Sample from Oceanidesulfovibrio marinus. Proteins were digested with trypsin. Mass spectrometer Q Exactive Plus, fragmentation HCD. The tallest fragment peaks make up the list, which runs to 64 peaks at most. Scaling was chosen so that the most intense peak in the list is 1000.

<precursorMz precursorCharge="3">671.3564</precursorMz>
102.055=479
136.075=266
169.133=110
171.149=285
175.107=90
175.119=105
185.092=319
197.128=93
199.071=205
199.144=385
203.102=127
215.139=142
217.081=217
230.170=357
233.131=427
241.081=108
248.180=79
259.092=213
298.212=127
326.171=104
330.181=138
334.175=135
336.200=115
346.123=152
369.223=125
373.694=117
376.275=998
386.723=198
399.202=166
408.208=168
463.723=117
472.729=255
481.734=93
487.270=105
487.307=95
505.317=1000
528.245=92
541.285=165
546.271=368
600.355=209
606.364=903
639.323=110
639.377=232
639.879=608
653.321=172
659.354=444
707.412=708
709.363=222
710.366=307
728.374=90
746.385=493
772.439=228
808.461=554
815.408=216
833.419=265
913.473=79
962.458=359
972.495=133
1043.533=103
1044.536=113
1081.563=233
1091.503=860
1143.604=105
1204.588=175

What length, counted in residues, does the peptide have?
Residue count: 14.

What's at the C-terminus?
Lysine (K).

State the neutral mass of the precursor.
Taking the proton mass 1.00728 off the m/z and then multiplying by 3 gives 2011.047 Da.

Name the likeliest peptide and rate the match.
(tmt)-NSDLSSEELTTTEK(tmt) (0.99)

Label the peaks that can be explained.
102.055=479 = imm E
136.075=266 = unassigned
169.133=110 = unassigned
171.149=285 = unassigned
175.107=90 = TT-CO internal
175.119=105 = unassigned
185.092=319 = TT-H2O internal
197.128=93 = LT-H2O internal
199.071=205 = SE-H2O internal
199.144=385 = unassigned
203.102=127 = TT internal
215.139=142 = LT internal
217.081=217 = SE internal
230.170=357 = whole tag
233.131=427 = unassigned
241.081=108 = EE-H2O internal
248.180=79 = unassigned
259.092=213 = EE internal
298.212=127 = unassigned
326.171=104 = unassigned
330.181=138 = unassigned
334.175=135 = unassigned
336.200=115 = unassigned
346.123=152 = SEE internal
369.223=125 = unassigned
373.694=117 = unassigned
376.275=998 = y1
386.723=198 = unassigned
399.202=166 = unassigned
408.208=168 = unassigned
463.723=117 = unassigned
472.729=255 = unassigned
481.734=93 = unassigned
487.270=105 = unassigned
487.307=95 = y2-H2O
505.317=1000 = y2
528.245=92 = unassigned
541.285=165 = unassigned
546.271=368 = b3
600.355=209 = unassigned
606.364=903 = y3
639.323=110 = unassigned
639.377=232 = unassigned
639.879=608 = unassigned
653.321=172 = unassigned
659.354=444 = b4
707.412=708 = y4
709.363=222 = unassigned
710.366=307 = unassigned
728.374=90 = b5-H2O
746.385=493 = b5
772.439=228 = unassigned
808.461=554 = y5
815.408=216 = b6-H2O
833.419=265 = b6
913.473=79 = unassigned
962.458=359 = b7
972.495=133 = unassigned
1043.533=103 = unassigned
1044.536=113 = unassigned
1081.563=233 = unassigned
1091.503=860 = b8
1143.604=105 = unassigned
1204.588=175 = b9

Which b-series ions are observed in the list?
b3, b4, b5, b6, b7, b8 and b9.